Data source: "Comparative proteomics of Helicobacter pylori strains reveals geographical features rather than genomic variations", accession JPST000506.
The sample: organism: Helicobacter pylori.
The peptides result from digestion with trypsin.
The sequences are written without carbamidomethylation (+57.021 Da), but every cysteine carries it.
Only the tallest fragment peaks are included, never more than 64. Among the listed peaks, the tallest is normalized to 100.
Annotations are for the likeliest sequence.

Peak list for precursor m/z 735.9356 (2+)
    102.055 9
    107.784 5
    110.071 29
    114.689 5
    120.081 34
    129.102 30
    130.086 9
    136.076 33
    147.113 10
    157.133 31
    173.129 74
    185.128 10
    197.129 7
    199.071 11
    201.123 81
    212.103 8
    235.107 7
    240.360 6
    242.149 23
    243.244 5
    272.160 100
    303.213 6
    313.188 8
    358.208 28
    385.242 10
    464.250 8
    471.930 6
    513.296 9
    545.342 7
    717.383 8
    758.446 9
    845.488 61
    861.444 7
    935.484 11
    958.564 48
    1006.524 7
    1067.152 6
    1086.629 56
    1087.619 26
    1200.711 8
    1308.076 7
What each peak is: 102.06 immonium E, 129.10 y1-H2O, 130.09 y1-NH3, 147.11 y1, 157.13 internal-LA-CO, 173.13 a2, 185.13 internal-LA, 201.12 b2, 242.15 internal-LQ, 272.16 b3, 303.21 y2, 313.19 internal-ALQ, 385.24 b4, 513.30 b5, 545.34 y4, 758.45 y6, 845.49 y7, 958.56 y8, 1086.63 y9
ID: SLALQLSNVLERK 0.99
Elemental formula: C64H115N19O20 | Share of listed intensity explained: 68% | Backbone bonds with an ion: 9 of 12 | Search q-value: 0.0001 | Protein: Neuraminyllactose-binding hemagglutinin (F7218_05985, A0A7K1P149) | Position in protein: 84-96 | Residues whose order the peaks leave open: S1-L2, N8-V9, L10-E11